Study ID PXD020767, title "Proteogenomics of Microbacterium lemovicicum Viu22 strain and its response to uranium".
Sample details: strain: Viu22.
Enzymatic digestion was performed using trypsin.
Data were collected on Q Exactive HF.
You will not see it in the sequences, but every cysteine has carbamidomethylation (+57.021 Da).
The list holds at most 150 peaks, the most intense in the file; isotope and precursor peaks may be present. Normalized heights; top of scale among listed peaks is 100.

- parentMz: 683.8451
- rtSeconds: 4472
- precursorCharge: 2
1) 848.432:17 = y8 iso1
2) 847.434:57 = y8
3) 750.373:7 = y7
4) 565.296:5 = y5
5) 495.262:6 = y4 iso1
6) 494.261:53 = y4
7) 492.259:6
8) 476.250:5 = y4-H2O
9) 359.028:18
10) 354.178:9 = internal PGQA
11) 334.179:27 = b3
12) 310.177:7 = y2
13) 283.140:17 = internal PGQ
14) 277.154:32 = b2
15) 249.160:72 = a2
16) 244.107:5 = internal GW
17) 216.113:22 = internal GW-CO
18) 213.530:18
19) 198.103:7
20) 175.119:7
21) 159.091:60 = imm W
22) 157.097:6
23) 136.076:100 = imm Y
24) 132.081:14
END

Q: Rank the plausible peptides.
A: YLGWPGQAPSYK
Confidence in the match: 99%

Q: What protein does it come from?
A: DUF885 domain-containing protein (DC432_09140, A0A2T7WIQ5, Microbacterium testaceum), residues 499 to 510 (other genes whose proteins hold it: 3).

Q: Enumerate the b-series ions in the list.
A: b2 and b3.

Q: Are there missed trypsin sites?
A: Count: 0.

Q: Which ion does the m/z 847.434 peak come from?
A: That's y8 at m/z 847.434, in other words the last 8 residues (PGQAPSYK), charge 1+.